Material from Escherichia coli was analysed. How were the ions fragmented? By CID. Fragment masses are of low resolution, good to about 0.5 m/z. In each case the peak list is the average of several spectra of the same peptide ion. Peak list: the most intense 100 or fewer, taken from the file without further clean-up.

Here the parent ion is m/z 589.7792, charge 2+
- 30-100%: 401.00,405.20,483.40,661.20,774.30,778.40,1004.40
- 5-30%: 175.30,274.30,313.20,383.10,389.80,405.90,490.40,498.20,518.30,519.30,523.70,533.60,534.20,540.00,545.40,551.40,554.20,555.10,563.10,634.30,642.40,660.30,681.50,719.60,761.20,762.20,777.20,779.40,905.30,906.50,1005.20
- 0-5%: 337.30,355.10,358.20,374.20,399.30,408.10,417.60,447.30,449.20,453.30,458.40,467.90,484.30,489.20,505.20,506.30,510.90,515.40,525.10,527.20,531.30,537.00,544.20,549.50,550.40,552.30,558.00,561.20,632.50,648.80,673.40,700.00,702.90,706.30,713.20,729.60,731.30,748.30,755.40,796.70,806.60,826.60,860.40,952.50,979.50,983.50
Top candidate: Q[Gln->pyro-Glu]SSDPYIMVR
How sure: almost certain, 99%
Modified residues: cyclisation to pyroglutamate on Q1; Molecular formula: C51H79N13O17S; Calculated monoisotopic mass: 1177.5438 Da; Matched intensity: 52%; Bonds covered: 7 of 9; Protein: Intermembrane phospholipid transport system lipoprotein MlaA (mlaA, P76506); Residues the ladder does not order: S2-D4
Interpreted peaks: y3 at 405.20, b7 at 774.30, y6 at 778.40, b6 at 661.20, b9 at 1004.40, b4 at 401.00, y4 at 518.30, b8 at 905.30, y6++ at 389.80, y2 at 274.30, y9++ at 534.20, y4 isotope at 519.30, y5 at 681.50, b5 at 498.20, y6 isotope at 779.40, b4-H2O at 383.10